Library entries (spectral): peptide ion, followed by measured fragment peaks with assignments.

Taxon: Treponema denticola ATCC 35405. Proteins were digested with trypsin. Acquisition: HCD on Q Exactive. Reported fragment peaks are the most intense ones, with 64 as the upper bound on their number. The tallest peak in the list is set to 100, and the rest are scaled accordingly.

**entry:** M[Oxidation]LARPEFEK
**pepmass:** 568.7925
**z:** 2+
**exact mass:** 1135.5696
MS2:
120.08 = 75 imm(F)
129.10 = 100 y1-18
130.09 = 99 y1-17
136.08 = 10
142.11 = 8
147.11 = 87 y1
156.08 = 29
169.13 = 49
187.07 = 7
197.13 = 12 b2-64
211.12 = 9
227.10 = 15 int(PE)
233.13 = 39 a2
233.16 = 19
240.13 = 18
249.12 = 7 int(EF-28)
258.14 = 41 y2-18
261.13 = 9 b2
276.16 = 14 y2
277.12 = 8 int(EF)
325.69 = 9
374.17 = 8 int(PEF)
399.22 = 8
423.22 = 15 y3
424.27 = 20 b4-64
488.27 = 10 b4
495.28 = 12 y8^2+
503.21 = 7 int(PEFE)
523.28 = 13
527.79 = 7
528.28 = 16
536.79 = 45 p-64^2+
540.33 = 24
622.37 = 17
623.34 = 7
631.31 = 7 y5-18
633.34 = 7
649.32 = 16 y5
650.36 = 62 b6-64
686.37 = 7 a6
702.36 = 9
714.36 = 38 b6
730.35 = 11
748.36 = 12
769.44 = 27
770.42 = 7
797.43 = 29 b7-64
805.42 = 9 y6
833.43 = 9 a7
853.42 = 7
858.45 = 9 y7-18
859.43 = 9 y7-17
861.43 = 16 b7
871.44 = 8
876.46 = 48 y7
898.48 = 63
909.45 = 7
926.47 = 43 b8-64
943.50 = 8
944.49 = 13
962.48 = 10 a8
989.54 = 11 y8
990.46 = 9 b8
999.53 = 13
How sure: 99%

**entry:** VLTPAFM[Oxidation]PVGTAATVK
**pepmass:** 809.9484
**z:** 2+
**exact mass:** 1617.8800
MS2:
120.08 = 50 imm(F)
129.07 = 8
129.10 = 83 y1-18
130.09 = 25 y1-17
136.08 = 43
141.10 = 23
147.11 = 42 y1
159.09 = 17
169.10 = 46
169.13 = 14
171.11 = 11
175.12 = 23
181.10 = 14
185.17 = 56 a2
197.13 = 12
198.12 = 11
199.07 = 8
199.11 = 19
201.12 = 11
212.10 = 32
213.16 = 61 b2
214.09 = 23
215.14 = 11
226.12 = 36 int(TAA-18)
227.10 = 10
242.19 = 8
244.09 = 8
244.13 = 8 int(TAA)
245.07 = 7
246.18 = 10 y2
252.13 = 12 int(TPA-18)
258.14 = 8 int(VGT)
270.15 = 14 int(TPA)
275.21 = 13
295.11 = 13
314.21 = 10 b3
316.17 = 37 int(PAF)
325.19 = 21
347.23 = 12 y3
355.16 = 11
355.20 = 8 int(PVGT)
399.20 = 12
418.27 = 9 y4
453.28 = 10
463.20 = 30 int(PAFM[Oxidation])
470.19 = 17
489.30 = 7 y5
497.28 = 8 int(PVGTAA)
580.31 = 17
598.32 = 8
599.39 = 39
621.35 = 10 y13-64^2+
647.37 = 26 y7
653.35 = 16 y13^2+
679.38 = 9
825.49 = 11 y9-18
843.50 = 100 y9
900.49 = 8
926.53 = 18 y10-64
990.53 = 13 y10
1073.60 = 17 y11-64
1137.61 = 7 y11
1241.69 = 18 y13-64
1305.69 = 7 y13
How sure: 99%

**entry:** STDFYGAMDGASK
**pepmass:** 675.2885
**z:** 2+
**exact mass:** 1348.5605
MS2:
120.08 = 86 imm(F)
127.09 = 17
129.10 = 74 y1-18
130.09 = 26 y1-17
133.04 = 19
136.08 = 85 imm(Y)
143.08 = 36
147.11 = 36 y1
155.08 = 21
161.09 = 37 a2
171.08 = 91 b2-18
173.06 = 9 int(DG)
175.12 = 29
185.09 = 19
187.07 = 8
187.11 = 10
189.09 = 36 b2
197.13 = 10
198.12 = 10
199.07 = 9 int(TD-18)
201.12 = 11
213.09 = 53
214.12 = 9
216.13 = 15 y2-18
217.08 = 13 int(TD)
217.12 = 10 y2-17
221.09 = 10 int(YG)
234.15 = 51 y2
235.11 = 56 int(DF-28)
242.08 = 9
244.09 = 10 int(DGA)
245.08 = 9
247.08 = 8 int(MD)
249.16 = 11
260.08 = 9
263.10 = 15 int(DF)
270.11 = 42
283.14 = 19
286.10 = 100 b3-18
292.13 = 18 int(YGA)
304.12 = 80 b3
305.18 = 14 y3
342.13 = 22
362.20 = 82 y4
372.15 = 9
375.13 = 13 int(GAMD)
399.15 = 9
405.18 = 9
422.16 = 13
423.19 = 15
477.23 = 35 y5
608.27 = 30 y6
679.31 = 17 y7
691.34 = 19
718.32 = 12 y8-18
719.33 = 34
736.33 = 85 y8
804.42 = 50
832.41 = 38
861.45 = 19
889.43 = 45
899.39 = 38 y9
1046.46 = 11 y10
1101.52 = 25
How sure: 99%